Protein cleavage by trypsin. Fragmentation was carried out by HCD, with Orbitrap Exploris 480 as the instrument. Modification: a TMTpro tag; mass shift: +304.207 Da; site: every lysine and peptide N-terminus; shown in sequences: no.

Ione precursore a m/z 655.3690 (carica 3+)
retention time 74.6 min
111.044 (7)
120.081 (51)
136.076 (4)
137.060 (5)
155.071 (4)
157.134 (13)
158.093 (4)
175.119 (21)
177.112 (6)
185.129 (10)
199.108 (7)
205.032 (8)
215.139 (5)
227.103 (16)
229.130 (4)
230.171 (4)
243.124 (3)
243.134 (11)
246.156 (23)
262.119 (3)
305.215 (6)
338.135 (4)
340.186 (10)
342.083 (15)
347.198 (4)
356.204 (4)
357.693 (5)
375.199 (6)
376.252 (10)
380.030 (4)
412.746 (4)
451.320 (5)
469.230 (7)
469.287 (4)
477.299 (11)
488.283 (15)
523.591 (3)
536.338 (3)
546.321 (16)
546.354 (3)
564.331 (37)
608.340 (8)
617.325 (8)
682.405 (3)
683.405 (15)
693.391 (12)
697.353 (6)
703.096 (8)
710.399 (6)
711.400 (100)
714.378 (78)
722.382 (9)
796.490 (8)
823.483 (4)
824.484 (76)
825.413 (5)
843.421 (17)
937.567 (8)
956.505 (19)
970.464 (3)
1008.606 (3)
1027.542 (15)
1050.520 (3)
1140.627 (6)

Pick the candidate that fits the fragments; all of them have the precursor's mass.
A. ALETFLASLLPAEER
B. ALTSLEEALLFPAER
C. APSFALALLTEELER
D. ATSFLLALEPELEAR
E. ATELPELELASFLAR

The answer is ATSFLLALEPELEAR, option D.

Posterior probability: 0.99
Fragment assignments: 120.081 is imm. F, 157.134 is internal-LA-CO, 158.093 is y_1-NH3, 175.119 is y_1, 185.129 is internal-LA, 199.108 is internal-EP-CO, 215.139 is internal-LE-CO, 227.103 is internal-EP, 229.130 is y_2-NH3, 243.134 is internal-LE, 246.156 is y_2, 305.215 is tag ion, 340.186 is internal-LEP, 357.693 is y_6(2+), 375.199 is y_3, 376.252 is b_1, 469.230 is internal-LEPE, 477.299 is b_2, 488.283 is y_4, 536.338 is a_3, 546.321 is b_3-H2O, 564.331 is b_3, 617.325 is y_5, 683.405 is a_4, 693.391 is b_4-H2O, 697.353 is y_6-NH3, 711.400 is b_4, 714.378 is y_6, 796.490 is a_5, 824.484 is b_5, 825.413 is y_7-H2O, 843.421 is y_7, 937.567 is b_6, 956.505 is y_8, 1008.606 is b_7, 1027.542 is y_9, 1140.627 is y_10